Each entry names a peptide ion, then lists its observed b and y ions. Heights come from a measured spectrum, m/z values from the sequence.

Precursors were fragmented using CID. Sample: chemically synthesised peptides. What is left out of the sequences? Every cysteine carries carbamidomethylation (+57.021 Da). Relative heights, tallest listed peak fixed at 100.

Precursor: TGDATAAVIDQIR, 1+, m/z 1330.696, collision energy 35
416.26 13 y3+
531.29 1 y4+
588.26 1 b7+
644.37 1 y5+
687.33 2 b8+
743.44 1 y6+
800.41 1 b9+
814.48 3 y7+
885.52 2 y8+
915.44 1 b10+
986.56 2 y9+
1043.50 2 b11+
1057.60 100 y10+
1156.58 1 b12+
1172.63 8 y11+
1229.65 1 y12+

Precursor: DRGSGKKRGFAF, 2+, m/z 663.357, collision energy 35
237.12 1 y2+
272.14 1 b2+
301.16 1 b6++
329.16 1 b3+
365.20 1 b7++
384.19 1 y3+
416.19 1 b4+
427.26 1 y7++
441.21 1 y4+
443.25 4 b8++
471.77 1 b9++
473.21 1 b5+
499.28 1 y9++
527.79 2 y10++
545.30 2 b10++
580.82 11 b11++
597.31 11 y5+
601.31 2 b6+
605.84 100 y11++
725.41 1 y6+
729.40 2 b7+
853.50 1 y7+
885.50 1 b8+
910.53 1 y8+
942.52 1 b9+
997.56 1 y9+
1054.58 7 y10+
1160.63 1 b11+

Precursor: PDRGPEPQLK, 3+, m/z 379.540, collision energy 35
147.11 6 y1+
185.10 3 b3++
213.61 6 b4++
243.16 12 y4++
260.20 5 y2+
262.13 5 b5++
307.68 1 y5++
326.66 75 b6++
356.21 2 y6++
369.19 2 b3+
375.18 1 b7++
384.72 1 y7++
388.26 1 y3+
426.21 4 b4+
439.21 25 b8++
462.77 12 y8++
485.31 56 y4+
495.75 16 b9++
520.28 100 y9++
523.26 1 b5+
614.35 1 y5+
652.30 16 b6+
711.40 1 y6+
749.36 1 b7+
768.43 1 y7+
877.42 3 b8+
990.50 1 b9+

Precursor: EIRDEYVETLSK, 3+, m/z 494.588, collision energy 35
147.11 1 y1+
200.12 1 b3++
224.64 1 y4++
234.14 9 y2+
243.13 1 b2+
289.16 6 y5++
322.16 1 b5++
338.70 33 y6++
347.23 5 y3+
399.24 1 b3+
403.69 6 b6++
420.23 12 y7++
448.28 23 y4+
453.22 9 b7++
514.26 1 b4+
517.74 2 b8++
542.26 1 y9++
568.27 2 b9++
577.32 100 y5+
620.31 3 y10++
643.30 2 b5+
668.33 1 b11++
676.39 40 y6+
806.37 6 b6+
839.45 3 y7+
905.44 1 b7+
968.49 1 y8+
1034.48 1 b8+

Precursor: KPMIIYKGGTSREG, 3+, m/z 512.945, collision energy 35
179.10 1 b3++
181.10 1 y3++
205.08 1 y2+
226.15 2 b2+
275.14 1 y5++
292.19 4 b5++
332.16 1 y7++
357.20 1 b3+
361.18 2 y3+
396.20 6 y8++
448.22 5 y4+
466.28 13 b8++
470.28 21 b4+
477.74 4 y9++
494.79 6 b9++
534.28 7 y10++
545.31 2 b10++
549.26 2 y5+
583.36 5 b5+
590.82 14 y11++
606.28 5 y6+
656.34 16 y12++
663.31 38 y7+
704.87 100 y13++
731.40 1 b13++
746.43 12 b6+
791.40 4 y8+
874.52 3 b7+
954.46 2 y9+
1067.55 1 y10+
1089.61 1 b10+
1180.63 1 y11+
1311.67 1 y12+